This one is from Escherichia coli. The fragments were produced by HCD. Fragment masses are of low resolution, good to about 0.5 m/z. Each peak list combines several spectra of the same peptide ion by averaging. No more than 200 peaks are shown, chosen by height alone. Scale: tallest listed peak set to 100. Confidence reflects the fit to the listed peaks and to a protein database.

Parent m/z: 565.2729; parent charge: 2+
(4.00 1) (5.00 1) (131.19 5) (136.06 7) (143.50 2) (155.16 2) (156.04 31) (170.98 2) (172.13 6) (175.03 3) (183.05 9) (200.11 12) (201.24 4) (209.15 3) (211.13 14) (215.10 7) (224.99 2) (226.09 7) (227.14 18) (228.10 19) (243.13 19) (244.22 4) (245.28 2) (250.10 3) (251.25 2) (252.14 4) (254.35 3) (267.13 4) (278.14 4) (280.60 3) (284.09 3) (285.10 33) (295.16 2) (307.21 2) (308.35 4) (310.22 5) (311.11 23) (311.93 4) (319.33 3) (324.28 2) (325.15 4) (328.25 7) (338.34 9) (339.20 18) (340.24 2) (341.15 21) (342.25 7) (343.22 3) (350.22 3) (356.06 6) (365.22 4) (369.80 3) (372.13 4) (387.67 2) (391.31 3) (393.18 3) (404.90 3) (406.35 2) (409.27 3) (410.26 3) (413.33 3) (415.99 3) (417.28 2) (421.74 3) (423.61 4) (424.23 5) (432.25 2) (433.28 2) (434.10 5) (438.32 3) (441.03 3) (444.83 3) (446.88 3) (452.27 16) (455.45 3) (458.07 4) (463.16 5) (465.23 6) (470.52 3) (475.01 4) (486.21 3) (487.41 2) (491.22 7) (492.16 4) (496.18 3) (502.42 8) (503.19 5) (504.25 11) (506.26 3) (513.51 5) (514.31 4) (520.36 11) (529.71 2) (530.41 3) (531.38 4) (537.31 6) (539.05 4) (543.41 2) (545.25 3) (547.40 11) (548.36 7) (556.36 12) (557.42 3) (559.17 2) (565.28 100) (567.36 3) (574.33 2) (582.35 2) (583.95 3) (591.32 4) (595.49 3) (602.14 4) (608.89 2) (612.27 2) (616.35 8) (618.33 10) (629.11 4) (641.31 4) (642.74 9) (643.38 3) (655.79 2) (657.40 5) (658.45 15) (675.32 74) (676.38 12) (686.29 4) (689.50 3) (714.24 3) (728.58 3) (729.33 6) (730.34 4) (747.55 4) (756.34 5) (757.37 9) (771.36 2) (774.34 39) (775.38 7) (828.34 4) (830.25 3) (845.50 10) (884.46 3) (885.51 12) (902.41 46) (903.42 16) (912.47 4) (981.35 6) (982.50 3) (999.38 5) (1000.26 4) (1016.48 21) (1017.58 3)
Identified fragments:
  136.06 imm. Y
  156.04 y1+
  200.11 a2+
  209.15 y2-H2O+
  211.13 b2-NH3+
  227.14 y2+
  228.10 b2+
  267.13 b3-H2O+
  285.10 b3+
  328.25 a4+
  338.34 y6++
  339.20 b4-NH3+
  341.15 y3+
  356.06 b4+
  486.21 y4-H2O+
  504.25 y4+
  556.36 precursor-H2O++
  618.33 y5+
  675.32 y6+
  676.38 y6+ iso1
  757.37 y7-NH3+
  771.36 b8-H2O+
  774.34 y7+
  775.38 y7+ iso1
  828.34 y8-NH3+
  845.50 y8+
  885.51 b9-H2O+
  902.41 y9+
  999.38 y10-NH3+
  1000.26 y10-NH3+ iso1
  1016.48 y10+
  1017.58 y10+ iso1
Peptide: INGAVGNYNAH (0.99)
Molecular formula: C48H72N16O16 | Theoretical neutral mass: 1128.5312 Da | Explained intensity: 44% | Protein: Adenylosuccinate lyase (purB, P0AB89) | Residues: 207-217 | Residues the ladder does not order: none